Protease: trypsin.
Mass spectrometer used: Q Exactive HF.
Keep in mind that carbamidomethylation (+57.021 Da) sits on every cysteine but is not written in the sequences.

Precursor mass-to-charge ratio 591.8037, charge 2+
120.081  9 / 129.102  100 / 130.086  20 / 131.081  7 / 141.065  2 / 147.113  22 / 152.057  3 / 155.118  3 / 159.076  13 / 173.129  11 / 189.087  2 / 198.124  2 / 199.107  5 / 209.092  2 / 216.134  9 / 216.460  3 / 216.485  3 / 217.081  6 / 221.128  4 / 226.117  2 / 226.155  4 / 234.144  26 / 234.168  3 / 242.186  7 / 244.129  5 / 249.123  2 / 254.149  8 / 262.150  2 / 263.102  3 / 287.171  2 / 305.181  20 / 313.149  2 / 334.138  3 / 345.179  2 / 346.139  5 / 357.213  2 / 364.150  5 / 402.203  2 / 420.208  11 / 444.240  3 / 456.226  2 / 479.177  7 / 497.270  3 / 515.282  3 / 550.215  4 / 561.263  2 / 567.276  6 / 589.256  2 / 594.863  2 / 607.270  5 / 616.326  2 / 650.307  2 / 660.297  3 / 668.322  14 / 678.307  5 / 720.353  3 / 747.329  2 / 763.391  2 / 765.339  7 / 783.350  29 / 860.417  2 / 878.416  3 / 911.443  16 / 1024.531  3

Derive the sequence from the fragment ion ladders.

The precursor has m/z 591.8037 and charge 2+, which gives a neutral mass of 1181.593 Da.

y-ion series, C-terminus onward, starting at 19.018 (water plus a proton):
y1 147.113: +128.095 = K
y2 234.144: +87.031 = S
y3 305.181: +71.037 = A
y4 420.208: +115.027 = D
y5 567.276: +147.068 = F
y6 668.322: +101.046 = T
y7 783.350: +115.028 = D
y8 911.443: +128.093 = K
y9 1024.531: +113.088 = L/I
Whole peptide (MH+) minus the last y ion: 158.07 = a gap that may be A + S, or G + T (this step gives no order)

b series, N-terminal end first, starting from the mass of a proton (1.007):
b2 159.076: +158.069 = a gap that may be A + S, or G + T (this step gives no order)
b ion 515.282: +356.206 = residues not identified by this step
b ion 616.326: +101.044 = T
b ion 763.391: +147.065 = F
b ion 878.416: +115.025 = D
Remaining mass between the last b ion and MH+ - H2O: 286.17 = residues not identified by this step

The steps fix {158.069}LKDTFDASK, where a mass stands for residues that they leave open. Leu and Ile weigh the same, so both are written L.

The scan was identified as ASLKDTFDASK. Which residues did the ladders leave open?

158.069 = AS (calculated 158.069)
Calculated mass 1181.593 Da; observed 1181.593 Da.

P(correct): 0.99
Fragment annotation: [(120.081, "Imm-F"), (129.102, "y1-H2O+"), (130.086, "y1-NH3+"), (131.081, "a2+"), (141.065, "b2-H2O+"), (147.113, "y1+"), (159.076, "b2+"), (189.087, "int(DT-CO)"), (216.134, "y2-H2O+"), (217.081, "int(DT)"), (221.128, "int(TF-CO)"), (234.144, "y2+"), (242.186, "int(LK)"), (244.129, "int(KD)"), (249.123, "int(TF)"), (254.149, "b3-H2O+"), (263.102, "int(FD)"), (287.171, "y3-H2O+"), (305.181, "y3+"), (334.138, "int(FDA)"), (345.179, "int(KDT)"), (346.139, "int(DTF-H2O)"), (357.213, "int(LKD)"), (364.150, "int(DTF)"), (402.203, "y4-H2O+"), (420.208, "y4+"), (456.226, "y8++"), (479.177, "int(DTFD)"), (497.270, "b5-H2O+"), (515.282, "b5+"), (567.276, "y5+"), (616.326, "b6+"), (650.307, "y6-H2O+"), (668.322, "y6+"), (763.391, "b7+"), (765.339, "y7-H2O+"), (783.350, "y7+"), (860.417, "b8-H2O+"), (878.416, "b8+"), (911.443, "y8+"), (1024.531, "y9+")]